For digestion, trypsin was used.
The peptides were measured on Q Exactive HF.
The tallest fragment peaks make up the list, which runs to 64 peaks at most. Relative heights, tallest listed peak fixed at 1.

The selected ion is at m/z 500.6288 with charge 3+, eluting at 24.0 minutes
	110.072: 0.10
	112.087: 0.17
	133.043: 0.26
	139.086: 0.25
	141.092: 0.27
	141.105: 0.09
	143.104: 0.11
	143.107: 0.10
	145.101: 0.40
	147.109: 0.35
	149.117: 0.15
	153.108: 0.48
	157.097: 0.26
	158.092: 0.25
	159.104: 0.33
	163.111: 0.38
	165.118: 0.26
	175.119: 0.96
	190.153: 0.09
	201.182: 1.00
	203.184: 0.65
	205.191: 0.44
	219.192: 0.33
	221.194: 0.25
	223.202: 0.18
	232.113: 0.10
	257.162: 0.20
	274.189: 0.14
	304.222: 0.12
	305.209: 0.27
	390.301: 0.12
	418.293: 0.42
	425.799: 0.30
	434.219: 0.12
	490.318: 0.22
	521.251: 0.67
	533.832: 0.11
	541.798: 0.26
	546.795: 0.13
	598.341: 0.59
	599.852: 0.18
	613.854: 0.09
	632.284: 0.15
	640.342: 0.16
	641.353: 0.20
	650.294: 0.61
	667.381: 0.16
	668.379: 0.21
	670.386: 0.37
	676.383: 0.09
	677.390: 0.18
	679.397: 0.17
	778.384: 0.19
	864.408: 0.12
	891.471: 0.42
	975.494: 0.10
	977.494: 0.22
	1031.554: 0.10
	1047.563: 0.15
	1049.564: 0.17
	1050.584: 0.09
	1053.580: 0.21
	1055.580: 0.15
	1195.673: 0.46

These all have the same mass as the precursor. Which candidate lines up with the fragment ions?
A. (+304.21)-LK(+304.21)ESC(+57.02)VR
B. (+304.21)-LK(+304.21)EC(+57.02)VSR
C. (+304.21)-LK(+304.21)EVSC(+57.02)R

The answer is A, (+304.21)-LK(+304.21)ESC(+57.02)VR. Matches (b and y ions) = 11 for A, 7 for B and 7 for C.

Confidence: almost certain, 99%
Fragment assignments:
ion	m/z
imm R-NH3	112.087
imm C(cam)	133.043
y1-NH3	158.092
y1	175.119
y2-NH3	257.162
y2	274.189
a1	390.301
b1	418.293
b2^2	425.799
y3	434.219
b3^2	490.318
y4	521.251
b4^2	533.832
y6^2	541.798
b5^2	613.854
y5-H2O	632.284
y5	650.294